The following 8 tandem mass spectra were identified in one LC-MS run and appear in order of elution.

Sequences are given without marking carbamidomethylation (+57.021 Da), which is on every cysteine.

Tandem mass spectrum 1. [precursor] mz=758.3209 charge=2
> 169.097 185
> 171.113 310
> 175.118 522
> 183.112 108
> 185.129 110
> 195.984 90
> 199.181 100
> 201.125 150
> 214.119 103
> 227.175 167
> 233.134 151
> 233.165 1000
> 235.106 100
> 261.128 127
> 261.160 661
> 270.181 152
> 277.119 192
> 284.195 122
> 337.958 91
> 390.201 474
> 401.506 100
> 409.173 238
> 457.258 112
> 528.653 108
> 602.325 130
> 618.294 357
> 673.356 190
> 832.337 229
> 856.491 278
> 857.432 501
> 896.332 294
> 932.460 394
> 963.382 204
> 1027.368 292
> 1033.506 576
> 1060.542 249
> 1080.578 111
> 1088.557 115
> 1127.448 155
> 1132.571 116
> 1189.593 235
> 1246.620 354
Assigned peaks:
mz,ion
409.17,y3 +M(ox)DK
896.33,y8
1027.37,y9 +M
261.16,b2 +LF
390.20,b3 +E
233.17,a2
ID: LFEVMGDDAEM(ox)DK (90%)
Elemental formula: C63H98N14O25S2 | Precursor mass error: +0.2 ppm | Explained intensity: 29% | Backbone bonds with an ion: 5 of 12

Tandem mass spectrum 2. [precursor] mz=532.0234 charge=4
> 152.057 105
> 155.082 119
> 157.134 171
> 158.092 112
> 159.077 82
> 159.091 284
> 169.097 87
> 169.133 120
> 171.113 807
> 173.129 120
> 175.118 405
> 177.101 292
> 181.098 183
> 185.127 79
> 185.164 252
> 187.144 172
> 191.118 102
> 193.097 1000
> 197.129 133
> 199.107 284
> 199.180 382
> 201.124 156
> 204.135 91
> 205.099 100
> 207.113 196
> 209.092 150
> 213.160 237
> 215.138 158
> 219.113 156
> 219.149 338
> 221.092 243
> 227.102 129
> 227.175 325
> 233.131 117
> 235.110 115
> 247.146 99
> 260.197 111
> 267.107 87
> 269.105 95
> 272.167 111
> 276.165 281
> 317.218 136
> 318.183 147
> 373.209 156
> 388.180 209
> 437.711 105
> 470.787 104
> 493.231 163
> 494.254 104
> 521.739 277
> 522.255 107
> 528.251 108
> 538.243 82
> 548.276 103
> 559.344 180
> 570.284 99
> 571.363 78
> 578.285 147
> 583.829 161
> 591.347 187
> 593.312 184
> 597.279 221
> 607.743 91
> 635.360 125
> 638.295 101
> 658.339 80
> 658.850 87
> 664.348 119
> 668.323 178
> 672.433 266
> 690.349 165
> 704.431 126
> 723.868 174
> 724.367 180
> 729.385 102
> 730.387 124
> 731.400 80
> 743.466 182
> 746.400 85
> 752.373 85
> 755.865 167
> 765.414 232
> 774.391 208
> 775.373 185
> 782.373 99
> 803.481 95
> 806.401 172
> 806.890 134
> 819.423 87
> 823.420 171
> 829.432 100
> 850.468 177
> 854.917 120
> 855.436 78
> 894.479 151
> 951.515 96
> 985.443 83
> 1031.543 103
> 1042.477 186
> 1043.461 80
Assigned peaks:
mz,ion
175.12,y1 +R
635.36,y5
829.43,y7 +GH
548.28,y9^2+ +HE
690.35,y12^2+ +GNL
755.87,y13^2+ +M
806.40,y14^2+ +T
854.92,y15^2+ +P
570.28,y15^3+
171.11,b2 +VA
318.18,b3 +F
746.40,b7
158.09,y1-NH3
571.36,y5-CH4SO
894.48,y8-CH4SO
1031.54,y9-CH4SO
723.87,y13-CH4SO^2+
774.39,y14-CH4SO^2+
668.32,b13-H2O^2+
724.37,y13-CH4SO^2+ M+1
ID: VAFVPTMGNLHEGHLSLM(ox)R (99%)
Elemental formula: C93H149N27O26S2 | Precursor mass error: +1.7 ppm | Explained intensity: 22% | Backbone bonds with an ion: 10 of 18

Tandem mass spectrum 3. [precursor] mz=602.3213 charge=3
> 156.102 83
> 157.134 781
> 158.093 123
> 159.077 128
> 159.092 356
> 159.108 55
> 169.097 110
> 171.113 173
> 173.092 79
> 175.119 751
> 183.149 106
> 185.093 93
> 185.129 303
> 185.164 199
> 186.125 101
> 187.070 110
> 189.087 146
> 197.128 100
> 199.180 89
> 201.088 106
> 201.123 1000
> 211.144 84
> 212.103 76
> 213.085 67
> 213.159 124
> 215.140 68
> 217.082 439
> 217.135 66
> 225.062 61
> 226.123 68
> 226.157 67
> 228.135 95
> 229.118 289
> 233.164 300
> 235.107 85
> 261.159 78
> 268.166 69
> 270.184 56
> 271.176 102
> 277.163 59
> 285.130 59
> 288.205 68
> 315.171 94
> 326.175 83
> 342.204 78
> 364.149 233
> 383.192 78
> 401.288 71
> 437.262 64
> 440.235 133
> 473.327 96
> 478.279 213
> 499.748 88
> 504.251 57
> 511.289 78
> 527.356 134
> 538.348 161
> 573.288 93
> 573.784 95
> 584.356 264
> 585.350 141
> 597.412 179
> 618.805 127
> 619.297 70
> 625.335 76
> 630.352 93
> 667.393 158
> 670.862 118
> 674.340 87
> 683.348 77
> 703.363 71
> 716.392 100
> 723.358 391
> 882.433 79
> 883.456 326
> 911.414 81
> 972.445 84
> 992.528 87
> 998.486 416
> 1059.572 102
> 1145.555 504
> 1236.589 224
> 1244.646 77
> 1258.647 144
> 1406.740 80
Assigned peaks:
mz,ion
175.12,y1 +R
478.28,y4 +GVF
723.36,y7 +GGM
911.41,y9 +GM
1236.59,y12 +PLD
618.81,y12^2+
229.12,b2 +DI
342.20,b3 +I
158.09,y1-NH3
674.34,y13-NH3^2+
201.12,a2
383.19,internal PLDG
ID: DIIVKPLDGMGGMGVFR (90%)
Elemental formula: C80H133N21O22S2 | Precursor mass error: +2.5 ppm | Explained intensity: 26% | Backbone bonds with an ion: 7 of 16
Probable second peptide in the scan: ALSEFLFDSEEHLIR, 3+, precursor 602.64. Ions: b2 185.13, y2 288.21, y3 401.29, y4 538.35, y5 667.39, y8 998.49, y9 1145.56, y10 1258.65

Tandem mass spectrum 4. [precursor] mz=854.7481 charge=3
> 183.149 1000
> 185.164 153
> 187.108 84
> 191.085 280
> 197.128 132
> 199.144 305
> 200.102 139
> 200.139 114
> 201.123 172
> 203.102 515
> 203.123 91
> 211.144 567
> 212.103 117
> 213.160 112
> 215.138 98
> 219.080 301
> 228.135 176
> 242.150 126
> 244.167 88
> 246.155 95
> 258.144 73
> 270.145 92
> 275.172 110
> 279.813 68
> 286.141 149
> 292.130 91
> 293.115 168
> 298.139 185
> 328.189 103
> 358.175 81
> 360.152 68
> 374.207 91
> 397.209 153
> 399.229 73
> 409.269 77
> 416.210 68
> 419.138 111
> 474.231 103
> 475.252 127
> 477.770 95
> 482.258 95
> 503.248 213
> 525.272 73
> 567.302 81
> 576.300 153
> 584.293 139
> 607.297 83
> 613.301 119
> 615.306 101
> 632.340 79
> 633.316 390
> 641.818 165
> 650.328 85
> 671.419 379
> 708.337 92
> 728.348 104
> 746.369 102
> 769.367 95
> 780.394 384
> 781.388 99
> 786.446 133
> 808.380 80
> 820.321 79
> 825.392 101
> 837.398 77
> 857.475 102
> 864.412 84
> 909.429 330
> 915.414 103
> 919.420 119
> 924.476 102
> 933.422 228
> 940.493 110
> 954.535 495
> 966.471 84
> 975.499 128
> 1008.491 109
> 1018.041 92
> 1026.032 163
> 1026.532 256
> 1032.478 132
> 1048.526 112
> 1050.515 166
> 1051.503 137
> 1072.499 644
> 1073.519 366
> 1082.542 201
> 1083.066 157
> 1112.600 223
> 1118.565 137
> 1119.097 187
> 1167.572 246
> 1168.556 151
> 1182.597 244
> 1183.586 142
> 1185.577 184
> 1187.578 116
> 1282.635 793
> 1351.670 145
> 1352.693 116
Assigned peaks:
mz,ion
275.17,y2 +QK
475.25,y4 +EA
576.30,y5 +T
633.32,y6 +G
780.39,y7 +F
909.43,y8 +E
1072.50,y9 +Y
1185.58,y10 +I
1282.64,y11 +P
641.82,y11^2+
219.08,b2 +SM
1050.52,b10
258.14,y2-NH3
615.31,y6-H2O
1167.57,y10-H2O
1168.56,y10-NH3
584.29,y10-H2O^2+
419.14,b4-H2O
820.32,b8-H2O
933.42,b9-H2O
1032.48,b10-H2O
191.09,a2
374.21,internal PIY
503.25,internal PIYE
ID: SMMSVQSSLVMVPIYEFGTEAQK (99%)
Elemental formula: C112H180N26O36S3 | Precursor mass error: +0.4 ppm | Explained intensity: 32% | Backbone bonds with an ion: 11 of 22

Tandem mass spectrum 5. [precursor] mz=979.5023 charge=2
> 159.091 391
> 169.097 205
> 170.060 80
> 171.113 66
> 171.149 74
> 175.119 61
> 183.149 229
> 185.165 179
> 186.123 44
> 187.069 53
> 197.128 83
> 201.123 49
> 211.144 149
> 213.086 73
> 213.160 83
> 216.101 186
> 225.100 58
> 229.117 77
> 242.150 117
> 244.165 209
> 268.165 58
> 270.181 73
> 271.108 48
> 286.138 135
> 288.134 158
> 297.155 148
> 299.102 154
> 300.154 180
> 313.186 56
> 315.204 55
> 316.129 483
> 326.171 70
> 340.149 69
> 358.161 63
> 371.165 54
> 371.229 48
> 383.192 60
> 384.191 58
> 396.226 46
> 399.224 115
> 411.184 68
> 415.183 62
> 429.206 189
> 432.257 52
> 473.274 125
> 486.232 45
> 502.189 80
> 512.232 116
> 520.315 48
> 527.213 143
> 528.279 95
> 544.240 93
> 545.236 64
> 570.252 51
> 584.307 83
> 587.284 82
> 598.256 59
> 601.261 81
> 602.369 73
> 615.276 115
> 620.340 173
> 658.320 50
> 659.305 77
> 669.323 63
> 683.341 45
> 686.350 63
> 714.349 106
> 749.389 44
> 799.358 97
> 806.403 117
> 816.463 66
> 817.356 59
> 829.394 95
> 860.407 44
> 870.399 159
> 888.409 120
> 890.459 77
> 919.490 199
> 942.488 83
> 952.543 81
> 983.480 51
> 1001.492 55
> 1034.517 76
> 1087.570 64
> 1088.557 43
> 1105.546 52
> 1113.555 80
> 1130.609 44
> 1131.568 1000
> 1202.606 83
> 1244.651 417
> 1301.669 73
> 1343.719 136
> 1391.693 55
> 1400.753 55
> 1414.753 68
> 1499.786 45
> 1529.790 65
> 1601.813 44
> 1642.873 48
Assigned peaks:
mz,ion
244.17,y2 +PK
315.20,y3 +A
473.27,y5 +GT
620.34,y6 +F
749.39,y7 +E
806.40,y8 +G
919.49,y9 +L
1034.52,y10 +D
1131.57,y11 +P
1244.65,y12 +L
1343.72,y13 +V
1414.75,y14 +A
1529.79,y15 +D
1642.87,y16 +L
316.13,b2 +WE
544.24,b4 +LD
615.28,b5 +A
714.35,b6 +V
399.22,y4-NH3
1113.56,y11-H2O
288.13,a2
587.28,a5
686.35,a6
169.10,internal AP
171.11,internal AV
183.15,internal LP-CO
185.17,internal VL-CO
187.07,internal DA
201.12,internal LD-CO
211.14,internal LP
213.09,internal PD
213.16,internal VL
229.12,internal LD
286.14,internal DAV
300.15,internal LDA
326.17,internal LPD
340.15,internal ELD-H2O
358.16,internal ELD
383.19,internal PDLG
415.18,internal DLGE
512.23,internal PDLGE
659.31,internal PDLGEF
159.09,W immonium
ID: WELDAVLPDLGEFGTAPK (99%)
Elemental formula: C91H136N20O28 | Precursor mass error: +3.4 ppm | Explained intensity: 60% | Backbone bonds with an ion: 14 of 17

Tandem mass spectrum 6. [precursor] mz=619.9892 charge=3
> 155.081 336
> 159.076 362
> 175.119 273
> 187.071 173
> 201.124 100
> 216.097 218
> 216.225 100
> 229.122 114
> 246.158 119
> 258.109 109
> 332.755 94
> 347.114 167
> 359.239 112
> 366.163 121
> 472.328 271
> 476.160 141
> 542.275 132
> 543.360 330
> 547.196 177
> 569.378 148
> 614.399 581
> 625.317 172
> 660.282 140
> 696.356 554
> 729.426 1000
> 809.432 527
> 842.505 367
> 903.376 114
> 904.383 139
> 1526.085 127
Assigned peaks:
mz,ion
175.12,y1 +R
246.16,y2 +A
359.24,y3 +L
472.33,y4 +L
543.36,y5 +A
614.40,y6 +A
729.43,y7 +D
842.51,y8 +L
347.11,b2 +CW
476.16,b3 +E
547.20,b4 +A
660.28,b5 +L
903.38,b8 +ADG
159.08,internal AD-CO
187.07,internal AD
258.11,internal DAA
ID: CWEALADGLLDAALLAR (99%)
Elemental formula: C82H132N22O25S | Precursor mass error: +0.2 ppm | Explained intensity: 61% | Backbone bonds with an ion: 13 of 16

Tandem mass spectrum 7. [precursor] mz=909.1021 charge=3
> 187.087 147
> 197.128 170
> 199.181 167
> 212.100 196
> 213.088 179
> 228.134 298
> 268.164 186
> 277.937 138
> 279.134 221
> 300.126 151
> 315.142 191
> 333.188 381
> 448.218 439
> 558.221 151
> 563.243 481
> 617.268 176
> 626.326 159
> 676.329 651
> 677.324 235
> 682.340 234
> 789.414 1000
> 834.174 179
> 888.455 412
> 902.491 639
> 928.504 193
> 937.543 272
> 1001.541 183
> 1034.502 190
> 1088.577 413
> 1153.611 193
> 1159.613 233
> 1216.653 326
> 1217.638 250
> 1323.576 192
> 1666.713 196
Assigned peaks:
mz,ion
333.19,y3 +ASR
448.22,y4 +D
563.24,y5 +D
676.33,y6 +L
789.41,y7 +L
902.49,y8 +L
1088.58,y9 +W
1159.61,y10 +A
1216.65,y11 +G
1323.58,b13
213.09,internal PD
ID: YGPDTVTQFAGDAWGAWLLLDDASR (90%)
Elemental formula: C124H177N31O39 | Precursor mass error: +0.9 ppm | Explained intensity: 50% | Backbone bonds with an ion: 10 of 24

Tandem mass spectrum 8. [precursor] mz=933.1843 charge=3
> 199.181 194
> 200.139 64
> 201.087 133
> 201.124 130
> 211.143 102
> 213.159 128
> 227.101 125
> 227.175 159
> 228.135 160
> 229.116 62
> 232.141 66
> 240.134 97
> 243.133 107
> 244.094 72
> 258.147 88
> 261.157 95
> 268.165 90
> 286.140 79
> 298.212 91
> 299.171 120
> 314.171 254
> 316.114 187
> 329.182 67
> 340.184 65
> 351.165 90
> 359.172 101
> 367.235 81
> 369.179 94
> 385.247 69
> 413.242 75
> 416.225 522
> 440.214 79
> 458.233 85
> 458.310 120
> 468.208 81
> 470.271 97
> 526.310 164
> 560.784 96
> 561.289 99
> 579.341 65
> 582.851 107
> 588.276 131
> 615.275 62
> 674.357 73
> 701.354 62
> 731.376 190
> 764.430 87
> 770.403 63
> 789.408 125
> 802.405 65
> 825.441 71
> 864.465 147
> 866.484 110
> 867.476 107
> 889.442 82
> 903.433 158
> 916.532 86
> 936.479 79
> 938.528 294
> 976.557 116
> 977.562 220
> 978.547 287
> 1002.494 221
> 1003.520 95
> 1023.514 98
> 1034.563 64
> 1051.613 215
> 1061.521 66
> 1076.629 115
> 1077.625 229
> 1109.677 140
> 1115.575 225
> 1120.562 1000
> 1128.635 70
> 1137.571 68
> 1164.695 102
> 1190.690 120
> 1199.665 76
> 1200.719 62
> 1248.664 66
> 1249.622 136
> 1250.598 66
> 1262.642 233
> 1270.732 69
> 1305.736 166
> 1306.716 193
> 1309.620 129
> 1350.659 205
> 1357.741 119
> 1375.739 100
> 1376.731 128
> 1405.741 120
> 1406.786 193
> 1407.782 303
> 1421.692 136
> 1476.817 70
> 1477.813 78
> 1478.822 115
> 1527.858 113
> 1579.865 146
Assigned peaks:
mz,ion
232.14,y2 +GR
458.31,y4 +LL
789.41,y7 +SED
936.48,y8 +F
1023.51,y9 +S
1120.56,y10 +P
560.78,y10^2+
1249.62,y11 +E
1350.66,y12 +T
1421.69,y13 +A
227.18,b2 +LL
298.21,b3 +A
938.53,b9
1051.61,b10 +I
1164.70,b11 +I
579.34,b6-NH3
199.18,a2
299.17,internal ANI
385.25,internal VLAT
561.29,y10^2+ M+1
ID: LLAANIDQVIIVLATEPSFSEDLLGR (99%)
Elemental formula: C126H209N31O40 | Precursor mass error: +1.3 ppm | Explained intensity: 26% | Backbone bonds with an ion: 14 of 25

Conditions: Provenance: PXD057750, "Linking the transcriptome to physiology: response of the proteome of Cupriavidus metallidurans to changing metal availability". The sample derives from Cupriavidus metallidurans CH34. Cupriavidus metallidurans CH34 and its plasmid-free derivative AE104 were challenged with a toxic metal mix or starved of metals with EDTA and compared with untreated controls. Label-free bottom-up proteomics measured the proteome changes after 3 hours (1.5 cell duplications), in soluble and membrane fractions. Sample details: medium: Tris-buffered mineral salt medium with sodium gluconate. The protein sample was treated with trypsin for digestion. Spectra were recorded on Orbitrap Exploris 480 using HCD fragmentation.